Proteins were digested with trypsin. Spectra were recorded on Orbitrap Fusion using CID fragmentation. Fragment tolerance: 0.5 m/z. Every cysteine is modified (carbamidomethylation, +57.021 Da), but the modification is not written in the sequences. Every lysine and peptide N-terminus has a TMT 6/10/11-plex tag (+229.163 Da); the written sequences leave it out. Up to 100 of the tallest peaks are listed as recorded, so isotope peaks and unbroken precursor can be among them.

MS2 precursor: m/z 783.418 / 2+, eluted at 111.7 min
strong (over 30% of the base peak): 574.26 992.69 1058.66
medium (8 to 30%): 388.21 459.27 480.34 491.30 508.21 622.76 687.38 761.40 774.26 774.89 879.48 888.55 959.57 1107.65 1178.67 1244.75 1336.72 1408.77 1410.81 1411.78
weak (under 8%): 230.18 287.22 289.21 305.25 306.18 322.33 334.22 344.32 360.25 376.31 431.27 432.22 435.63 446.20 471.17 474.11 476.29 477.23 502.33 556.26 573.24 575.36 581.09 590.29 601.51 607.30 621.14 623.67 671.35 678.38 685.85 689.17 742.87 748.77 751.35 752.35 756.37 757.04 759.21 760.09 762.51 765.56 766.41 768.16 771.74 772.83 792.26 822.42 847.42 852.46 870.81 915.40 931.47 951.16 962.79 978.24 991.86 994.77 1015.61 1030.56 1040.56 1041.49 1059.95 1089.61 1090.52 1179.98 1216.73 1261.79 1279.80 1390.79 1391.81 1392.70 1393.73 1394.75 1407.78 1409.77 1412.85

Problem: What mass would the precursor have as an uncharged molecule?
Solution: It is 1564.821 Da, since (m/z − 1.00728) × 2 gives that value.

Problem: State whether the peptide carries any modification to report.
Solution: No modifications to list.

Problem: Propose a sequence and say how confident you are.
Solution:
#1 GTADISNAVWFR (prob. 0.99)

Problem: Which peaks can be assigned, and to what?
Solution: b1 (287.22), y2-NH3 (305.25), y2 (322.33), a2 (360.25), b2 (388.21), b3 (459.27), y3-NH3 (491.30), y3 (508.21), b4 (574.26), b4 13C (575.36), y4 (607.30), y5 (678.38), b5 (687.38), b6-H2O (756.37), y7 (879.48), b7 (888.55), b8 (959.57), y8 (992.69), b9-NH3 (1041.49), b9 (1058.66), y9-NH3 (1090.52), y9 (1107.65), y10 (1178.67), b10 (1244.75), y11 (1279.80), b11 (1391.81), b11 13C (1392.70)

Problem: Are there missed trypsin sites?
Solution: No missed cleavages.

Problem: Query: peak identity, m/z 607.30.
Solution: m/z 607.30 represents y4, namely the last 4 residues (VWFR), charge 1+.

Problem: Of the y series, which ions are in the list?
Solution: y2, y3, y4, y5, y7, y8, y9, y10 and y11.